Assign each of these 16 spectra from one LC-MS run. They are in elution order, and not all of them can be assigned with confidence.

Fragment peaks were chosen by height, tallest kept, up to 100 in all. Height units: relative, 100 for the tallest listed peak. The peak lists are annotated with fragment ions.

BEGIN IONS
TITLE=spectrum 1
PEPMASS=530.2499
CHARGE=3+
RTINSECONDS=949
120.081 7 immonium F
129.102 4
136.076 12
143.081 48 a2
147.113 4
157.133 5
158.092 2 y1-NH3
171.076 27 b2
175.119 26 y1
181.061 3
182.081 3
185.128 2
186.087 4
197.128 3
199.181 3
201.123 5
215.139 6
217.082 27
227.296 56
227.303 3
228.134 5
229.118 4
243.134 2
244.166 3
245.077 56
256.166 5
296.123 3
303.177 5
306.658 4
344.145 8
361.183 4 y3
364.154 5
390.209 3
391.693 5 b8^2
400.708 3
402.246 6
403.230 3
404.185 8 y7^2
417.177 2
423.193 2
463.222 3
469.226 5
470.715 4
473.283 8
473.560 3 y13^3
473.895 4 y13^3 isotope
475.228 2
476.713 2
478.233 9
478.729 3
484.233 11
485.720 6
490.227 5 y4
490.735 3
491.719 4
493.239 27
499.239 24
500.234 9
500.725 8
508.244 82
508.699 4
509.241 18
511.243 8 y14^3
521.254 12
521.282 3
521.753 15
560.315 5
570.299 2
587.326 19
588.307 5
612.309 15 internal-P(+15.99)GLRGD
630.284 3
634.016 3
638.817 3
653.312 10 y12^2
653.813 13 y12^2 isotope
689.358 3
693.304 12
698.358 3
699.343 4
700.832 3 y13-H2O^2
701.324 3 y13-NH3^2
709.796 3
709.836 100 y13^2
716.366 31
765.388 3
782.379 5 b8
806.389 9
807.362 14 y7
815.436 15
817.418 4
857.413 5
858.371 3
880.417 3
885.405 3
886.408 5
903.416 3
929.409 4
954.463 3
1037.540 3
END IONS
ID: GP(+15.99)P(+15.99)GLRGDP(+15.99)GFEGER (prob. 0.40); none of these (prob. 0.60)

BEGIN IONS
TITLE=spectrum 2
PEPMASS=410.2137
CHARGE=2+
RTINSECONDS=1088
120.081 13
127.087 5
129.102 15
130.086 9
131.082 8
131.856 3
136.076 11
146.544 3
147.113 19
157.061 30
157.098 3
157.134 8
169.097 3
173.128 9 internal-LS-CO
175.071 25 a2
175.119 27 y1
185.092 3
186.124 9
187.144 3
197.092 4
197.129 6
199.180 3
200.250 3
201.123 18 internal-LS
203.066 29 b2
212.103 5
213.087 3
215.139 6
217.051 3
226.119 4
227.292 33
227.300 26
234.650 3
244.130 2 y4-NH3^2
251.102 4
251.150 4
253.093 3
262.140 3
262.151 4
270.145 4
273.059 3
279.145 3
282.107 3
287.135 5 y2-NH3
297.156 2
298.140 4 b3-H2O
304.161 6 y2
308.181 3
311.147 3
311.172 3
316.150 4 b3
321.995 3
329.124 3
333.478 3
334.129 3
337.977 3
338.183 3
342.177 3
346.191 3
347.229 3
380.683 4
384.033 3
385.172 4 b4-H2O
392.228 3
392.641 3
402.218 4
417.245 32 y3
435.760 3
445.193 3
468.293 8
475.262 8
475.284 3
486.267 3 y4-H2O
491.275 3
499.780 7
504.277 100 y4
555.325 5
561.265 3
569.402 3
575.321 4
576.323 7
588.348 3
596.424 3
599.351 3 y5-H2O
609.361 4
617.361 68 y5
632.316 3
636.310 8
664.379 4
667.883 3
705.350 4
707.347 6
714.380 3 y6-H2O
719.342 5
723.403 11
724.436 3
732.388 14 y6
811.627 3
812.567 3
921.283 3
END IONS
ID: SDLSLER (prob. 0.99)
Source protein: Prostaglandin F2 receptor negative regulator (PTGFRN, Q9P2B2) | Location: 764-770 | Stretches of unproven order: none

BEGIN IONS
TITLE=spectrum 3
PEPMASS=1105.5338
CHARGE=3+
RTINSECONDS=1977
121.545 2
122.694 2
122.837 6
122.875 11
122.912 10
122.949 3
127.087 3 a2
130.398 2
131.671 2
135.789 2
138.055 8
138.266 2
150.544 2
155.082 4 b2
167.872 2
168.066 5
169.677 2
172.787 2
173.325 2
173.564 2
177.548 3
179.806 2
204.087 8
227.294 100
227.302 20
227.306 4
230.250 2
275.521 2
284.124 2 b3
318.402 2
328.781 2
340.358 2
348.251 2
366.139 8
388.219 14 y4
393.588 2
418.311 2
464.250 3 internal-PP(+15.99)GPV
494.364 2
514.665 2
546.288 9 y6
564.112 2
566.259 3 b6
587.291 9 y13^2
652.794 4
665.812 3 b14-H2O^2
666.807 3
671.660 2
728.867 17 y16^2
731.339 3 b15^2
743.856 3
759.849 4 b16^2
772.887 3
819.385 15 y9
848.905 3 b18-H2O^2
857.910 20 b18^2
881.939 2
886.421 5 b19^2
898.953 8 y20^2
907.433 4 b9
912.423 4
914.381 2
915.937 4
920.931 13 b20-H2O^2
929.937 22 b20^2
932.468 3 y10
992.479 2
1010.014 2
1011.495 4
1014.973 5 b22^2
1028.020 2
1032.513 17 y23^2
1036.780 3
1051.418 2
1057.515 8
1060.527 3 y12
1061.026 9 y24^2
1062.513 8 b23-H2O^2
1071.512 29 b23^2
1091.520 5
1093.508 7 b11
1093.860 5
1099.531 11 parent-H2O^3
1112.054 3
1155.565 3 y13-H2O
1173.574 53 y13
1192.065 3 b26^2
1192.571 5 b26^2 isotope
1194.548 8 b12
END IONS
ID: GPEGPQGQRGETGPP(+15.99)GPVGSP(+15.99)GLP(+15.99)GAIGTDGTP(+15.99)GAK (prob. 0.70); GPEGPQGQRGETGP(+15.99)PGPVGSP(+15.99)GLP(+15.99)GAIGTDGTP(+15.99)GAK (prob. 0.05); none of these (prob. 0.25)

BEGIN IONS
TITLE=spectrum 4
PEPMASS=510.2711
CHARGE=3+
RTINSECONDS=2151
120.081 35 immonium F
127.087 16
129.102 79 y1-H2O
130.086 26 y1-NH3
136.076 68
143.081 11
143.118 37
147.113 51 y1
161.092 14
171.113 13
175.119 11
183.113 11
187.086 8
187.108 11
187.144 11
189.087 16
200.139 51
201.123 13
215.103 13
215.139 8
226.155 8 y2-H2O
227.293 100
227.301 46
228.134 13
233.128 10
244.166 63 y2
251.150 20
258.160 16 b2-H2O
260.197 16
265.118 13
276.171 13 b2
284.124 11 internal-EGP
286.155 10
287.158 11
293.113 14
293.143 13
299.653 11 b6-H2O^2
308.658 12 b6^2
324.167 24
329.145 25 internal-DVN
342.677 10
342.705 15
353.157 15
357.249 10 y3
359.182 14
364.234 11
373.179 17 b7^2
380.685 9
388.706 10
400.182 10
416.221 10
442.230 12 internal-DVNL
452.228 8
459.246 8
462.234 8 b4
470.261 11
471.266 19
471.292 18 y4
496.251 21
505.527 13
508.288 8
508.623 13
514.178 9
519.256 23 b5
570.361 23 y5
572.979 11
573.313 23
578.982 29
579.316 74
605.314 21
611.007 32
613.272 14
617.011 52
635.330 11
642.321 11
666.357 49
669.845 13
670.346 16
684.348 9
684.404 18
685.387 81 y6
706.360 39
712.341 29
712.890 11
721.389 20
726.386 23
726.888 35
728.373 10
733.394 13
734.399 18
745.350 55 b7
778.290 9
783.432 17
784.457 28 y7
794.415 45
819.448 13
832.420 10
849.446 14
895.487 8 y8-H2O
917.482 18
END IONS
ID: FKGEGPEVDVNLPK (prob. 0.99)
Source protein: Neuroblast differentiation-associated protein AHNAK (AHNAK, Q09666) | Stretches of unproven order: F1-K2, G3-E4

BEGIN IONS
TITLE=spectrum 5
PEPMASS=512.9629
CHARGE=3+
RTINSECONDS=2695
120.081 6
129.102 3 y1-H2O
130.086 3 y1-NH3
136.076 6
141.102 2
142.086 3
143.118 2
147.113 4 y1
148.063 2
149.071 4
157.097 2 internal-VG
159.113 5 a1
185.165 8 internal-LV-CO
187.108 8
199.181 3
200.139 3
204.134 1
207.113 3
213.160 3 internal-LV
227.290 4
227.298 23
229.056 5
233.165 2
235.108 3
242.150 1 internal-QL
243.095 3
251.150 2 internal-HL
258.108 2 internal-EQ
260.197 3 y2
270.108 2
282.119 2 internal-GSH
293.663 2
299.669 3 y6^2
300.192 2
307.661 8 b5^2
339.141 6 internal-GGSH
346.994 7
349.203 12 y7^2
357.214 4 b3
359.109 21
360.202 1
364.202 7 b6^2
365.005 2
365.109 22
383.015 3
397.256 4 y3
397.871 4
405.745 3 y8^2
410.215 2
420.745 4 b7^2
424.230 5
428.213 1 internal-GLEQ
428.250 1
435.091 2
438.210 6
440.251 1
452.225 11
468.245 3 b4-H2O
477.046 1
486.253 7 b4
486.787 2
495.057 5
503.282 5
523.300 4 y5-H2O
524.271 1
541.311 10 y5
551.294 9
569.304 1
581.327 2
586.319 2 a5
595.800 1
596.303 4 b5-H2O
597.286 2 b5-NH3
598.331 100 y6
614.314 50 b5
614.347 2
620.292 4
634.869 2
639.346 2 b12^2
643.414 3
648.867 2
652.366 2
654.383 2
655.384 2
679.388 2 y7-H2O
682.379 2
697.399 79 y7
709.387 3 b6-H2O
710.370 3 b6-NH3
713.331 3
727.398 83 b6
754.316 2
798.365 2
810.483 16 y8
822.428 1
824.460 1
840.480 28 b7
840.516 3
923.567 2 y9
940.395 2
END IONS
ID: K(+58.01)GLEQLLVGGSHLK (prob. 0.75); none of these (prob. 0.25)

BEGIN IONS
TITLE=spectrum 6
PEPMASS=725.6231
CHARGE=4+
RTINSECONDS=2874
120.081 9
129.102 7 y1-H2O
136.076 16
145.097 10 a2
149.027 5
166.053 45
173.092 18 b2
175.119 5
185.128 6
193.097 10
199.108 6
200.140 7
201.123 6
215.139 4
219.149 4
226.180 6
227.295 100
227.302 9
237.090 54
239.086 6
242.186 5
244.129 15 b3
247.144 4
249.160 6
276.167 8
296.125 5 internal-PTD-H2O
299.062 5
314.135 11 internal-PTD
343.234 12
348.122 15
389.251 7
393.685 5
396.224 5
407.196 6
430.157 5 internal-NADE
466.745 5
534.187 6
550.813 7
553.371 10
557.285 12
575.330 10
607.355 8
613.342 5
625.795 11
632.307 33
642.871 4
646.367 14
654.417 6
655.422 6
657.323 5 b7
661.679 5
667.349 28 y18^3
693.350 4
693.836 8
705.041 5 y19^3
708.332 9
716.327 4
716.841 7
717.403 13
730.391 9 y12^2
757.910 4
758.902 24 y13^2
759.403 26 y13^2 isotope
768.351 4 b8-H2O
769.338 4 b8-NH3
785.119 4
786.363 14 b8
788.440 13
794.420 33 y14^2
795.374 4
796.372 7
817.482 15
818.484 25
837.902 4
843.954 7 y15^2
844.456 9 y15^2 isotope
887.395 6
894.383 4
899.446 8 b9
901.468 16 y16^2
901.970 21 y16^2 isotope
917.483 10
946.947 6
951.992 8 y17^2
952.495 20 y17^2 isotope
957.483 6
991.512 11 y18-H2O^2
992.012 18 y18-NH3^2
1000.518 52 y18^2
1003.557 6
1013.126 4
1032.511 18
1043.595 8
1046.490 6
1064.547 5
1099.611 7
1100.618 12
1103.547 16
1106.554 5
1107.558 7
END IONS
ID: TAAINADELPTDVAGGEVLLDRHQQHK via the M+1 peak (prob. 0.90)
Source protein: Spectrin alpha chain, erythrocytic 1 (SPTA1, P02549) | Location: 390-416 | Stretches of unproven order: T1-A2, I4-D7, G16-K27

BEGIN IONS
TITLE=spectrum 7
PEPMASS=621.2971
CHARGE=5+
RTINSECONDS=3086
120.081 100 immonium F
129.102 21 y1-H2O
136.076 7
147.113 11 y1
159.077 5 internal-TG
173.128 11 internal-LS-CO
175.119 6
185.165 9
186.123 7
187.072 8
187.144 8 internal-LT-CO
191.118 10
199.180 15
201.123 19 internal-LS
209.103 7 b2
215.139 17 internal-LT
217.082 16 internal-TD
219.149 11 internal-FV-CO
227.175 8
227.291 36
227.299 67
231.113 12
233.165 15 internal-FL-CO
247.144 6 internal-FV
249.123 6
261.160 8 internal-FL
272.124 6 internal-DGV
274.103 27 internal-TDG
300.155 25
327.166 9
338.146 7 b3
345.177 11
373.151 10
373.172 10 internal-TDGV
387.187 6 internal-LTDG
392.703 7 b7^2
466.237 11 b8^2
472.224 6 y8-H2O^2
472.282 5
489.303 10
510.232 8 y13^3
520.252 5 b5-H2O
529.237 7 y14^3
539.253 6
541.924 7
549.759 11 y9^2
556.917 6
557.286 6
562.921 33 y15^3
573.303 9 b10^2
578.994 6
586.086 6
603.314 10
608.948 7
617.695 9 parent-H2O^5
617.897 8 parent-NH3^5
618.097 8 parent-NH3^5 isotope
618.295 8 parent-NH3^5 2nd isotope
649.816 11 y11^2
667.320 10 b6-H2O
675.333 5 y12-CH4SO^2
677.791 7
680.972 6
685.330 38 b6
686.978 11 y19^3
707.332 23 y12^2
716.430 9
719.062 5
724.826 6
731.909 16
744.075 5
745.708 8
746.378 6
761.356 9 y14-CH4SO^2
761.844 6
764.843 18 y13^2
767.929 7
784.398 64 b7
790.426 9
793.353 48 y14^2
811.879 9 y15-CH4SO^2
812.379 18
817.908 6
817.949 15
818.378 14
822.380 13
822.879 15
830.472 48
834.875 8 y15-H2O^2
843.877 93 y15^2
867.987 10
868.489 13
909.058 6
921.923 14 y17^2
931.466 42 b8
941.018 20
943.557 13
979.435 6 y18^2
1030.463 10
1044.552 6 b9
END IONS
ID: HAELSFVFLTDGVTGN(+0.98)DSLHESAHSM(+15.99)RK (prob. 0.95)
Source protein: Collagen alpha-2(VI) chain (COL6A2, P12110) | Location: 939-966 | Stretches of unproven order: H1-A2, L4-F6, G12-V13, S18-L19, H20-R27

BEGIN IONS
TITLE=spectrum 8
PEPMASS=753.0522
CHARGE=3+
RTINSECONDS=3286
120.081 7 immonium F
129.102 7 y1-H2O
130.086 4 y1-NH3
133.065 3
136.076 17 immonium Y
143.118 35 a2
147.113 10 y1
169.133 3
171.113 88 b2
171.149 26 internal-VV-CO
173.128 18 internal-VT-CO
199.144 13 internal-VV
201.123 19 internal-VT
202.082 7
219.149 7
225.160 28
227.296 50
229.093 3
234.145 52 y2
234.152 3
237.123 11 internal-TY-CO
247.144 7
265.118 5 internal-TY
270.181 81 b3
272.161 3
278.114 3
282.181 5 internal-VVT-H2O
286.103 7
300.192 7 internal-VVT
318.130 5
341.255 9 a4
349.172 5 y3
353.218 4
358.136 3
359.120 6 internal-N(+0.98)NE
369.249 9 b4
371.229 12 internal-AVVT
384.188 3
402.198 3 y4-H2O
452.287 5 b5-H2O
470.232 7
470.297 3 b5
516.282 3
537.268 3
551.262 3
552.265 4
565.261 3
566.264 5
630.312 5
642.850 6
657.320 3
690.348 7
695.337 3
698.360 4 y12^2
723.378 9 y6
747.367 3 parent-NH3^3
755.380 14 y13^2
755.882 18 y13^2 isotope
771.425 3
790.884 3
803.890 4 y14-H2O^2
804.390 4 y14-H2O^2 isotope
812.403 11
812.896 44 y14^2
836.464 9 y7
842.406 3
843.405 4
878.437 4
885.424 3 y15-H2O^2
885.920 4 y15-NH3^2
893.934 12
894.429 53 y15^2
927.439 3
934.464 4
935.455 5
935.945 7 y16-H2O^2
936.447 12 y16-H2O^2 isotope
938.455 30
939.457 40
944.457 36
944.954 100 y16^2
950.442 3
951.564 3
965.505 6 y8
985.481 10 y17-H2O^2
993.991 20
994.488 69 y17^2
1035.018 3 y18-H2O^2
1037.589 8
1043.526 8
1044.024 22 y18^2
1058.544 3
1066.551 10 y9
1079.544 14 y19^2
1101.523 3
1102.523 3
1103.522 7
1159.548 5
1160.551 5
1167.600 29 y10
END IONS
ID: VAVVTYN(+0.98)NEVTTEIRFADSK (prob. 0.70); VAVVTYNN(+0.98)EVTTEIRFADSK (prob. 0.25)
Source protein: Collagen alpha-3(VI) chain (COL6A3, P12111) | Location: 2445-2464

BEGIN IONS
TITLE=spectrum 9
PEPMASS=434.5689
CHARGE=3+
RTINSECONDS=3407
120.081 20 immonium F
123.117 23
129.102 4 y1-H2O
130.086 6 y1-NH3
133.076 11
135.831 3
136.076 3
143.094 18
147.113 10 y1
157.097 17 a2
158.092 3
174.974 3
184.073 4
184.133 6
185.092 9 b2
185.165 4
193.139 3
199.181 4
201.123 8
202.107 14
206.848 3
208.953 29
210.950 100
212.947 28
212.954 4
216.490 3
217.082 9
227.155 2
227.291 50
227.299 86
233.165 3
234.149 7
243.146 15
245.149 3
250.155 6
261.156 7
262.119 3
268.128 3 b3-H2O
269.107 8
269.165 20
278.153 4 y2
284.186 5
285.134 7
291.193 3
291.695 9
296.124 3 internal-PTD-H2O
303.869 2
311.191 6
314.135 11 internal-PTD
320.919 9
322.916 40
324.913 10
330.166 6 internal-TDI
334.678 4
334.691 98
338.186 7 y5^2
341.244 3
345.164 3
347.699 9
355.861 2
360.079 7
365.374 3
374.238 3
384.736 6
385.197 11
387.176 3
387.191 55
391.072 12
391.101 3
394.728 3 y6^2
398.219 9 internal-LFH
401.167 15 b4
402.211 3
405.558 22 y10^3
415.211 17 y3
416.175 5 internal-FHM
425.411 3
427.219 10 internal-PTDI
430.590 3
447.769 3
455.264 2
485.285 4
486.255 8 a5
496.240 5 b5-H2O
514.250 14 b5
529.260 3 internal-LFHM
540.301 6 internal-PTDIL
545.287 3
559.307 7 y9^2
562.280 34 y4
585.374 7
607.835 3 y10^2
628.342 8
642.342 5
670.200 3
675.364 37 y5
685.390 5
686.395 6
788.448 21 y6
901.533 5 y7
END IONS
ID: SPTDILLFHMK (prob. 0.99)
Source protein: Collagen alpha-2(VI) chain (COL6A2, P12110) | Location: 61-71 | Stretches of unproven order: T3-D4

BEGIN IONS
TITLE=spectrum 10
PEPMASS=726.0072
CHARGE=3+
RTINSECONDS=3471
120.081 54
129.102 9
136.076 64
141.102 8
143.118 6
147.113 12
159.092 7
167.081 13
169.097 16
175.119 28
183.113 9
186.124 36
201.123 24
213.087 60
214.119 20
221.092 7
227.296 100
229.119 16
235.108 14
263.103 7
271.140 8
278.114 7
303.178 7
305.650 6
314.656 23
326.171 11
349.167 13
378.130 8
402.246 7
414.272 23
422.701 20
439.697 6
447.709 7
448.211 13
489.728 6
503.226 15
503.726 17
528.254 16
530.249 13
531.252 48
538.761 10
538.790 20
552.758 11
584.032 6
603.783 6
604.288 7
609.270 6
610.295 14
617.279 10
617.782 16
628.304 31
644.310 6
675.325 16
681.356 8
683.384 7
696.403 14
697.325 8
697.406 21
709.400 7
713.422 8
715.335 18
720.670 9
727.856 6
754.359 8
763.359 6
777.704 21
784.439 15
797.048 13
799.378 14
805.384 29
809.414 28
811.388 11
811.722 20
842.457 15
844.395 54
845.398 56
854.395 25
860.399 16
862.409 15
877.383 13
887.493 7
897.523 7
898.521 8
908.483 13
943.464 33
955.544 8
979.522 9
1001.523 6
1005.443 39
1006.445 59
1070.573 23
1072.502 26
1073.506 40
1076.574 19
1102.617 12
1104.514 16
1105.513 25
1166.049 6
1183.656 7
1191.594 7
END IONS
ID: no peptide assigned

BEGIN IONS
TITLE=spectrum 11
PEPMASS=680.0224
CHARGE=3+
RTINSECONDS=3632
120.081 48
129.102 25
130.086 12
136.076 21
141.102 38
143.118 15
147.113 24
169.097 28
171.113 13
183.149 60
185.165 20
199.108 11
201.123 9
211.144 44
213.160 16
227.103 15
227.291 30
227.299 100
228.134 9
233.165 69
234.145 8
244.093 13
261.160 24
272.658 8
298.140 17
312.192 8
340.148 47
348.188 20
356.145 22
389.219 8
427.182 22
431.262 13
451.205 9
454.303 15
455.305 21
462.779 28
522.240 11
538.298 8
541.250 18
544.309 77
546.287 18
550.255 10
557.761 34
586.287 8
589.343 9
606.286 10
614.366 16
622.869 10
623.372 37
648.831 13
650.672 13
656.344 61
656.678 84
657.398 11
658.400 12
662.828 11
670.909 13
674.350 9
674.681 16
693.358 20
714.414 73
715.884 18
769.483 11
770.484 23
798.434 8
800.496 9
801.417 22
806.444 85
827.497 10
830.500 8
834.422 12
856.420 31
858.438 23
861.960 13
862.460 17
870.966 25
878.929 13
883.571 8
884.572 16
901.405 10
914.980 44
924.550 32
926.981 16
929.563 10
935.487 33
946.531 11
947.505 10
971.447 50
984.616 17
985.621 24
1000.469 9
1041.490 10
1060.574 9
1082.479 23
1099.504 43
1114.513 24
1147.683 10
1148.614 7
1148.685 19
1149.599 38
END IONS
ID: no confident match

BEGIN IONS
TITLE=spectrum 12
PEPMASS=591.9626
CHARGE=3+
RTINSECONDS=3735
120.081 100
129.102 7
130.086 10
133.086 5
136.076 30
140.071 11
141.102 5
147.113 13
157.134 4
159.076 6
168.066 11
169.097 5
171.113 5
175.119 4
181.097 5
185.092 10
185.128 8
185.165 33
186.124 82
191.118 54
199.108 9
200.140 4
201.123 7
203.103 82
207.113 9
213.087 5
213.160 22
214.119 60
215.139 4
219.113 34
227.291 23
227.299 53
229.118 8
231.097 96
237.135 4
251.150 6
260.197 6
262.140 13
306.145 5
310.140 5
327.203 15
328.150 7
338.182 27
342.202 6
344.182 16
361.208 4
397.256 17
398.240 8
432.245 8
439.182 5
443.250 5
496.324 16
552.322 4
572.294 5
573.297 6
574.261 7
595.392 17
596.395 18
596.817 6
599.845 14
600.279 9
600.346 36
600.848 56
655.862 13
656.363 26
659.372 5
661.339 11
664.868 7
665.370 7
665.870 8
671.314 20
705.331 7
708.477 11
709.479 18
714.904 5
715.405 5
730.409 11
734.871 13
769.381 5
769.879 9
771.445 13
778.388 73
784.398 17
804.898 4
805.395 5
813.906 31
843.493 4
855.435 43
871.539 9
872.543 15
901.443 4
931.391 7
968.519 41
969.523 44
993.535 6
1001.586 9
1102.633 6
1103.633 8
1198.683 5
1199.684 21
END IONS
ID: unidentified

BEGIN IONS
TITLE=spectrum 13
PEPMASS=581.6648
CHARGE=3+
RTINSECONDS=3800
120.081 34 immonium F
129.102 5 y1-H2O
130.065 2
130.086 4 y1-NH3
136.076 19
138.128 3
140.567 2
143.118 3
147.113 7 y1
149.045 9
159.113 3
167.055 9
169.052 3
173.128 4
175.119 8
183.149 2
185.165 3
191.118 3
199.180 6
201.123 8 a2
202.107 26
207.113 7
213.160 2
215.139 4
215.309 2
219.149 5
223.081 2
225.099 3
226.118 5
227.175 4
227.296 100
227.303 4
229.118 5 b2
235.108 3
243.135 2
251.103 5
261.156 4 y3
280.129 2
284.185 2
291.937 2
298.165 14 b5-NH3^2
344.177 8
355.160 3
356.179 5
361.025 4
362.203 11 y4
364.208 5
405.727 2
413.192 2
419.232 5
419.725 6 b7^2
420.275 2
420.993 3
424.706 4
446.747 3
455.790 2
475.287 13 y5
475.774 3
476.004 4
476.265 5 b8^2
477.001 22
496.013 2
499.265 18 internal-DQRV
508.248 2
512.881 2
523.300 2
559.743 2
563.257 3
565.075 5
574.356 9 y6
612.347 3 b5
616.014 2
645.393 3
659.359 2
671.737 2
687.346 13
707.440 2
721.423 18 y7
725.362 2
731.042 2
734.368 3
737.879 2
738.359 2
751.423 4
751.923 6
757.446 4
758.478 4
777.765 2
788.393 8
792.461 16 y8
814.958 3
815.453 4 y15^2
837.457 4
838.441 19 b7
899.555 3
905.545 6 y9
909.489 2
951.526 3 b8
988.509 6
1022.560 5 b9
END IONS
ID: LDQRVPQ(+0.98)IAFVITGGK (prob. 0.90); LDQ(+0.98)RVPQIAFVITGGK (prob. 0.05)
Source protein: Collagen alpha-3(VI) chain (COL6A3, P12111) | Location: 1739-1754 | Stretches of unproven order: Q3-V5, P6-Q7

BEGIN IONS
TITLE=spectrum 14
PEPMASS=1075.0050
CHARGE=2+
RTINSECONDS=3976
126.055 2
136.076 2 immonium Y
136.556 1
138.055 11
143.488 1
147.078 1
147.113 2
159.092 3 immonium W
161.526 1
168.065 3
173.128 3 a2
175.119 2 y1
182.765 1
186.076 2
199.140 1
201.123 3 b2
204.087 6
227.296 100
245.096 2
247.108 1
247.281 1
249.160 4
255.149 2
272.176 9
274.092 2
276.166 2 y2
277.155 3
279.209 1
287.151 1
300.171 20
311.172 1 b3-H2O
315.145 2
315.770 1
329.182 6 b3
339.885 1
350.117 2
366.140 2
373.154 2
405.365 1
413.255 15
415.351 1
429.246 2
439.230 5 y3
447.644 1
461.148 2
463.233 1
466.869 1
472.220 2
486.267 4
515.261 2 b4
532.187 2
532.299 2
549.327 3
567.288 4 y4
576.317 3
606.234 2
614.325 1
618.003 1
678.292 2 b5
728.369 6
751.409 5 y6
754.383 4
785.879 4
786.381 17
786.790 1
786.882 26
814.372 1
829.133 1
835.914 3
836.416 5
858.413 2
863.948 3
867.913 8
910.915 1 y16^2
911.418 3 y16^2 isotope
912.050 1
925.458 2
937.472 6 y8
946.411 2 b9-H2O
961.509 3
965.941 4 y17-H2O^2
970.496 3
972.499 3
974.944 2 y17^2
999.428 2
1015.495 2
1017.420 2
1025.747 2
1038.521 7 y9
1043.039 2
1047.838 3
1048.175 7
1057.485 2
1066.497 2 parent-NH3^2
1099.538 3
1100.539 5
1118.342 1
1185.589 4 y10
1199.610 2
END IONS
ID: SLQWM(+31.99)AGGTFTGEALQYTR (prob. 0.90)
Source protein: Collagen alpha-1(VI) chain (COL6A1, P12109) | Location: 693-711 | Stretches of unproven order: S1-L2, A6-T9, G12-E13, A14-L15

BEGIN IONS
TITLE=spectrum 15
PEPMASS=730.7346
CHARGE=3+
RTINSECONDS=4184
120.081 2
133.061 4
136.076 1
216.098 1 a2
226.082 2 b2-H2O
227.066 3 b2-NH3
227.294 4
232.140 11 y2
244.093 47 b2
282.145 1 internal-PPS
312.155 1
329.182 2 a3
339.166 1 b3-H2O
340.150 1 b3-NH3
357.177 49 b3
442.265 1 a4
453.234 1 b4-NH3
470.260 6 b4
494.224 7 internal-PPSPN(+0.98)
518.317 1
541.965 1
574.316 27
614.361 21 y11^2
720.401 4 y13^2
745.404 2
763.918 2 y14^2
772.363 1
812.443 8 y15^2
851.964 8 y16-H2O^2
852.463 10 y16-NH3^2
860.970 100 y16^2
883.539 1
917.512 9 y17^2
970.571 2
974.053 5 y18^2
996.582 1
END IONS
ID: DQLLPPSPN(+0.98)NRIALVITDGR (prob. 0.85); none of these (prob. 0.15)
Source protein: Collagen alpha-1(VI) chain (COL6A1, P12109) | Location: 712-731 | Stretches of unproven order: D1-Q2, P8-N9, N10-D18, G19-R20

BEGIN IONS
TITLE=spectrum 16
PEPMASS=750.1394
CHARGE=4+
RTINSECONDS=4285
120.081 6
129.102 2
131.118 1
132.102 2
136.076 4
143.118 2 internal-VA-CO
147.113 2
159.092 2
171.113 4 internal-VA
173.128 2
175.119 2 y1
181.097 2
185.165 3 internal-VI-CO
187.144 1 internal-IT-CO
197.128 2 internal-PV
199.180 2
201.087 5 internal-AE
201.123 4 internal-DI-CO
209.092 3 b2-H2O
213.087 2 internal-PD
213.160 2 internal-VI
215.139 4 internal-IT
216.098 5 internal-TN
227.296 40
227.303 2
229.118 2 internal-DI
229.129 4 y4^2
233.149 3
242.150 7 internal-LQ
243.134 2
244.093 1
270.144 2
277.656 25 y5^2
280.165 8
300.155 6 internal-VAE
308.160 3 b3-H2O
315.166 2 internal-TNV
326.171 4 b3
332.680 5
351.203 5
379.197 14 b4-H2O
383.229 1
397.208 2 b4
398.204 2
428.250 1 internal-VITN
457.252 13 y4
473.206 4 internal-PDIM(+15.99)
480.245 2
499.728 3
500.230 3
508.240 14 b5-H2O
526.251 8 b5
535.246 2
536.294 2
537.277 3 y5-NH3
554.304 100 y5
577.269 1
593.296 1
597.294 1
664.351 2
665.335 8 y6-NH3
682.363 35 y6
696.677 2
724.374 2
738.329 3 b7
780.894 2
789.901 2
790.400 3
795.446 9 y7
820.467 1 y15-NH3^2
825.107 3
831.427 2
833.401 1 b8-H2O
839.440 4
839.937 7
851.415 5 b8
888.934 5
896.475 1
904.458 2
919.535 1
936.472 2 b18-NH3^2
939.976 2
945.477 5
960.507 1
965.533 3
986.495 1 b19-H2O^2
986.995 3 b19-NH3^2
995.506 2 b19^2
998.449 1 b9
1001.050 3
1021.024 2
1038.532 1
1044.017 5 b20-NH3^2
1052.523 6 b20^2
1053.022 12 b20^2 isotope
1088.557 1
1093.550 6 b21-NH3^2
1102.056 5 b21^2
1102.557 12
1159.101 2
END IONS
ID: EPVAEPDIM(+15.99)ATNGVVHVITNVLQPPANR (prob. 0.90)
Source protein: Transforming growth factor-beta-induced protein ig-h3 (TGFBI, Q15582) | Location: 611-638 | Stretches of unproven order: E1-V3, P6-D7, A10-T19, P25-N27

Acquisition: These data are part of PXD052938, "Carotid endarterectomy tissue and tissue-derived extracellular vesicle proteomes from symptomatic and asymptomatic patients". Source organism: Homo sapiens. Carotid endarterectomy specimens from symptomatic and asymptomatic patients were dissected into the maximally diseased plaque zone and adjacent marginal zones. Extracellular vesicles were isolated from each region and profiled by label-free proteomics alongside a subset of intact tissues. The aim is to see how the plaque vesicle proteome differs by symptom status and tissue region. For digestion, trypsin was used. Acquired on Orbitrap Exploris 480 with HCD.